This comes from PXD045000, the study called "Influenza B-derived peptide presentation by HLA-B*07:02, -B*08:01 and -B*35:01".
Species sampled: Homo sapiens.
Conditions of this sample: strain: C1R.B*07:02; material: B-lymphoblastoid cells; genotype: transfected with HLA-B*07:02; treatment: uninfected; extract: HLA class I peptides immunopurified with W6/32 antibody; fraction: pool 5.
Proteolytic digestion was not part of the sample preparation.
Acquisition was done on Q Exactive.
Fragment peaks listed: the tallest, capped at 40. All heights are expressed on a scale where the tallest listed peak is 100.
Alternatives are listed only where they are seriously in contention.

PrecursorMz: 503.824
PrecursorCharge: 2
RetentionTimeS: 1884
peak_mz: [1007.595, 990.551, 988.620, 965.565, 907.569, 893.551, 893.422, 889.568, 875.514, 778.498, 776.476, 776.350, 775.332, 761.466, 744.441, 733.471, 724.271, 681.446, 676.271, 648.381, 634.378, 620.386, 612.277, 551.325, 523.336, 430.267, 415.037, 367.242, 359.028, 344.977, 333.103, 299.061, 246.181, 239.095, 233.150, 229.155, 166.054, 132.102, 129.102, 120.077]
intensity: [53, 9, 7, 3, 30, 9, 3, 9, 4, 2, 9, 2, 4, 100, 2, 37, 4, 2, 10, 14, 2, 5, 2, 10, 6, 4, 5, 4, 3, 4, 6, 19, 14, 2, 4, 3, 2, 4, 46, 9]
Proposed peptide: LPRSPPLKV
How sure: very strong
Mods: none
Formula: C47H83N13O11
Calculated monoisotopic mass: 1005.6335 Da
Matched intensity: 46%
Precursor neutral mass: 1005.633 Da
Residues the ladder does not order: P2-R3, S4-P5
Peak assignments: y2-NH3 at 229.155, y2 at 246.181, b3 at 367.242, a5 at 523.336, b5 at 551.325, a6 at 620.386, b6 at 648.381, a7 at 733.471, b7-NH3 at 744.441, b7 at 761.466, y7-H2O at 778.498, b8 at 889.568, y8 at 893.551